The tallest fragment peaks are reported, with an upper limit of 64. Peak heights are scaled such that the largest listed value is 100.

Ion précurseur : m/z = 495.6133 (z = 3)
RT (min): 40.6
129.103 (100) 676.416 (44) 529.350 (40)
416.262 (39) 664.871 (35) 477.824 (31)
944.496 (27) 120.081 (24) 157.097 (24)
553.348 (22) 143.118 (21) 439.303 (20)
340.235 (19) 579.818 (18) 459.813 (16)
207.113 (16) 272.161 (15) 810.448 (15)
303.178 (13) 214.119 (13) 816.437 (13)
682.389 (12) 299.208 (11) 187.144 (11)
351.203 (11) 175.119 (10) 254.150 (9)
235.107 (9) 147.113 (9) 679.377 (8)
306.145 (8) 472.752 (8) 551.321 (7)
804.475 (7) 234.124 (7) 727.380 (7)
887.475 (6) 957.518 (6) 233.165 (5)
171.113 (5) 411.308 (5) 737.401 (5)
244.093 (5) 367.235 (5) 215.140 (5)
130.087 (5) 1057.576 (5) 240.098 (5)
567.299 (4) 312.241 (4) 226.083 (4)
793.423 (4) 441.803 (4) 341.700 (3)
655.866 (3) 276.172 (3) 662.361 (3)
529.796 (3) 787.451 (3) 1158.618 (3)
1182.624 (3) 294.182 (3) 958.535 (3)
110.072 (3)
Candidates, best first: {"GVGITLGAHQSIGFK": "almost certain"}
Elemental formula: C67H109N19O19; Theoretical neutral mass: 1483.8147 Da; Precursor mass error: +2.3 ppm; Share of listed intensity explained: 48%; Source protein: Very long-chain specific acyl-CoA dehydrogenase, mitochondrial (ACADVL, P49748); Residues: 173-187; Taxon: Homo sapiens; Residues the ladder does not order: G1-V2, S11-I12
Peak assignments:
ion	m/z
H immonium	110.07
F immonium	120.08
a(2)	129.10
y(1)-NH3	130.09
internal GI-CO	143.12
y(1)	147.11
b(2)	157.10
internal GI	171.11
internal IT-CO	187.14
b(3)	214.12
internal IT	215.14
internal GIT-H2O	254.15
internal GIT	272.16
y(2)-H2O	276.17
y(2)	294.18
y(3)	351.20
y(9)++	472.75
y(5)	551.32
y(11)++	579.82
y(13)-H2O++	655.87
y(13)++	664.87
y(6)	679.38
y(7)	816.44
y(8)	887.48
y(9)	944.50
y(10)	1057.58
y(11)	1158.62

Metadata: Sample: Homo sapiens. Fragmented using HCD.